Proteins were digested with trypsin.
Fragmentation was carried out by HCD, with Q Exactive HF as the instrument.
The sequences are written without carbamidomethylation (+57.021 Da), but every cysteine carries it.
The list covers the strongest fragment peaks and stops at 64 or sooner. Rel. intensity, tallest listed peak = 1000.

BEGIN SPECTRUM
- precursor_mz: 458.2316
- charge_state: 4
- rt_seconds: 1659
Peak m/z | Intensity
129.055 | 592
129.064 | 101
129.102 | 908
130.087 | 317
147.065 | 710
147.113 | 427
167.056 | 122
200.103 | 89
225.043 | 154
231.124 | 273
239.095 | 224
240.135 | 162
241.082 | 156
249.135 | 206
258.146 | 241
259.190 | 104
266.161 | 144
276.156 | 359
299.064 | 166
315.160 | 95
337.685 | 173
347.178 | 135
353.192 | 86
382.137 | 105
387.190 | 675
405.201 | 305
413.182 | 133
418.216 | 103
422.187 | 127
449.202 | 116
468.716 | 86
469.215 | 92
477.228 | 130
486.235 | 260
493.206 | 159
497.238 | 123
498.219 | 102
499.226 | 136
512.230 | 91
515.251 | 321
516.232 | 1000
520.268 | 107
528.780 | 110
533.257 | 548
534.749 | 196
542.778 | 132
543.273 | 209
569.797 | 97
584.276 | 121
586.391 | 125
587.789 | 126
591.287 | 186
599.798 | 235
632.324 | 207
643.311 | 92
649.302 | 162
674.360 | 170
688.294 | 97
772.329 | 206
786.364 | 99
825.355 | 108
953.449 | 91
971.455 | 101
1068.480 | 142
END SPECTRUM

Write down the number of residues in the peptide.
Residue count: 15.

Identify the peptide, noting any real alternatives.
1) KHEDFDKAINVQEEK	confident, 99%

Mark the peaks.
516.232 → y4-NH3
129.102 → y1-H2O
387.190 → y3-H2O
533.257 → y4
147.113 → y1
276.156 → y2
515.251 → y4-H2O
130.087 → y1-NH3
405.201 → y3
486.235 → b8++
258.146 → y2-H2O
599.798 → b10++
632.324 → y5
772.329 → b6
249.135 → b2-NH3
591.287 → b10-NH3++
493.206 → b4-NH3
266.161 → b2
542.778 → b9++
477.228 → b8-H2O++
382.137 → HED internal
971.455 → b8
953.449 → b8-H2O

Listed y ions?
y1, y2, y3, y4 and y5.